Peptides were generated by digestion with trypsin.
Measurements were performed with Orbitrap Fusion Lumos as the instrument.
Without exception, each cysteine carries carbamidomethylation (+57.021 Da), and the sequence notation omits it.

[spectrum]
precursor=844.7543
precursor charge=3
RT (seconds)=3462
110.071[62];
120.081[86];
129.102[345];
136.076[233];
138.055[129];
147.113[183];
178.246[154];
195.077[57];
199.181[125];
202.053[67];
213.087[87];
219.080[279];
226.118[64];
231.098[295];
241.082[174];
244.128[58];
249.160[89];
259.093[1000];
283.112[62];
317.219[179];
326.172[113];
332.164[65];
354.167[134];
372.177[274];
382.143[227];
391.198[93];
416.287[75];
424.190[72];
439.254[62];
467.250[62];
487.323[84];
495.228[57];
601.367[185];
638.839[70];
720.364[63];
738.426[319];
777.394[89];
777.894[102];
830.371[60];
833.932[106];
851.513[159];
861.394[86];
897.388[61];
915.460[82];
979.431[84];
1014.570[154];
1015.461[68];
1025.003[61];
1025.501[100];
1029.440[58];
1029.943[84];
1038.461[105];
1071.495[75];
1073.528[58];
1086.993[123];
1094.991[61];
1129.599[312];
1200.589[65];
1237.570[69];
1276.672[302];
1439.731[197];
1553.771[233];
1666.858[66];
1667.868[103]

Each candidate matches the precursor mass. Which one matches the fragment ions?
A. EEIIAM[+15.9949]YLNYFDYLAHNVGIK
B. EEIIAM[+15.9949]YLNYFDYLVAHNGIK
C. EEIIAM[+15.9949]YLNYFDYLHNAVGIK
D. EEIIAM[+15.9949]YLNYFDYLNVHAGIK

Choice C (EEIIAM[+15.9949]YLNYFDYLHNAVGIK). Matching the b and y ions to the spectrum gives 18 for A, 17 for B, 20 for C and 17 for D.

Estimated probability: 99%
Fragment matches:
* 147.113 = y1
* 317.219 = y3
* 416.287 = y4
* 487.323 = y5
* 601.367 = y6
* 738.426 = y7
* 851.513 = y8
* 1014.570 = y9
* 1129.599 = y10
* 1276.672 = y11
* 638.839 = y11++
* 1439.731 = y12
* 720.364 = y12++
* 1553.771 = y13
* 777.394 = y13++
* 1666.858 = y14
* 833.932 = y14++
* 915.460 = y15++
* 259.093 = b2
* 372.177 = b3
* 129.102 = y1-H2O
* 241.082 = b2-H2O
* 354.167 = b3-H2O
* 467.250 = b4-H2O
* 231.098 = a2
* 219.080 = int(AM[+15.9949])
* 332.164 = int(IAM[+15.9949])
* 382.143 = int(AM[+15.9949]Y)
* 391.198 = int(YLN)
* 424.190 = int(M[+15.9949]YL)
* 495.228 = int(IAM[+15.9949]Y)
* 110.071 = immonium H
* 120.081 = immonium F
* 136.076 = immonium Y
* 777.894 = y13++ iso1
* 1667.868 = y14 iso1